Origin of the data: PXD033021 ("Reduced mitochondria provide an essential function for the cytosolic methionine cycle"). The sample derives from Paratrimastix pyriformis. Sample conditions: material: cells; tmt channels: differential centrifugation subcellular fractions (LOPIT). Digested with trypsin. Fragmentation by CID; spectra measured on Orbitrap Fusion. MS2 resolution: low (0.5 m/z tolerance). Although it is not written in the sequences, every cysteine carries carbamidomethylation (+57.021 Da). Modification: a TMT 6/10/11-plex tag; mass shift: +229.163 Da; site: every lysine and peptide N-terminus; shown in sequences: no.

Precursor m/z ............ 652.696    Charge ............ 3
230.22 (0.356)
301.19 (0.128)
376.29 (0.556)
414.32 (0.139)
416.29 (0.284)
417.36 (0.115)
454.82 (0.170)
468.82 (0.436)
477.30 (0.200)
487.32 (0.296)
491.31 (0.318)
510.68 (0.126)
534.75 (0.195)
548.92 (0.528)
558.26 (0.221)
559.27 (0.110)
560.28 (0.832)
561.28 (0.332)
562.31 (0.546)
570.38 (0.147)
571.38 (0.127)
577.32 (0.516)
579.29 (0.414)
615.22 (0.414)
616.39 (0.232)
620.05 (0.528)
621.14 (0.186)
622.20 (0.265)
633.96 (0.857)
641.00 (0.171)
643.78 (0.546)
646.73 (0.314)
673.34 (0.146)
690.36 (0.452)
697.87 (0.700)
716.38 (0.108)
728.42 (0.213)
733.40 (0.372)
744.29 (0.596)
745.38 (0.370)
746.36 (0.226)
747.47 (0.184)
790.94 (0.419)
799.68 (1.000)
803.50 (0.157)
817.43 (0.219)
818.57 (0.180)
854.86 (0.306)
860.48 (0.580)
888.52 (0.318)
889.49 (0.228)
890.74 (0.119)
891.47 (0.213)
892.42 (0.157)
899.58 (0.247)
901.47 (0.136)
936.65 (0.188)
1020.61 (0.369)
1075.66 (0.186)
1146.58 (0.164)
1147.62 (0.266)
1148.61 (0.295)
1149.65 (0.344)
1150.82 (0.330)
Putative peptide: ASVQLAHCGLQADK
Confidence in the match: 99%
PTMs: only the fixed ones
Molecular formula: C78[13C]8H144N22[15N]2O25S
Matched intensity: 45%
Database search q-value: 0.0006
Source protein: NADH:flavin oxidoreductase (PAPYR_4020, A0ABQ8UNS5)
Position in protein: 189-202
Protein's organism: Paratrimastix pyriformis
Order not shown by the fragments: S2-V3, Q4-L5
Ions assigned:
633.96	b10++
697.87	b11++
860.48	y6
376.29	y1
562.31	y3
548.92	b8++
577.32	b9++
690.36	y4
468.82	b7++
790.94	b13++
579.29	y8++
615.22	y9++ or b4
733.40	b12++
1020.61	y7
491.31	y2
646.73	prec-H2O+++
487.32	b3
728.42	b5
936.65	b7
803.50	y5
570.38	y8-H2O++
673.34	y4-NH3
301.19	b1
510.68	y7++